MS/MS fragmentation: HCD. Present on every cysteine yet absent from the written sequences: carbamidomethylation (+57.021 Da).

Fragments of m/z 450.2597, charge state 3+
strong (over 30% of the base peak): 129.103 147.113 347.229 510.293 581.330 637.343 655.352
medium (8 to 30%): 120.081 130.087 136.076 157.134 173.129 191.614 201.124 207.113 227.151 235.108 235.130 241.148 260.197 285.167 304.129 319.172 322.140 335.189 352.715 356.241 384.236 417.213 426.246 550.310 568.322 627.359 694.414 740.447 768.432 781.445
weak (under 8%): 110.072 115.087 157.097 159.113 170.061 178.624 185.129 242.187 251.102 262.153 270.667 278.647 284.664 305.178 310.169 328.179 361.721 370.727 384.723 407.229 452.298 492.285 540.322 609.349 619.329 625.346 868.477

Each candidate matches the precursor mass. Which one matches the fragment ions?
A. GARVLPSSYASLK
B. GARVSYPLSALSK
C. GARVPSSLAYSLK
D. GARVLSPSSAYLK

Pick C, GARVPSSLAYSLK. Match counts for b and y ions: 8 for A, 4 for B, 17 for C and 7 for D.

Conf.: secure, 99%
Fragment assignments:
129.103,y1-H2O
130.087,y1-NH3
136.076,immonium Y
147.113,y1
157.134,internal LA-CO
173.129,internal SL-CO
185.129,internal LA
201.124,internal SL
207.113,internal AY-CO
235.108,internal AY
241.148,b5²⁺
242.187,y2-H2O
251.102,internal YS
260.197,y2
284.664,b6²⁺
285.167,b3
304.129,internal AYS-H2O
319.172,b7-H2O²⁺
322.140,internal AYS
328.179,b7²⁺
347.229,y3
356.241,a4
384.236,b4
384.723,b8²⁺
492.285,y4-H2O
510.293,y4
540.322,a6
550.310,b6-H2O
568.322,b6
581.330,y5
627.359,a7
637.343,b7-H2O
655.352,b7
694.414,y6
740.447,a8
768.432,b8
781.445,y7
868.477,y8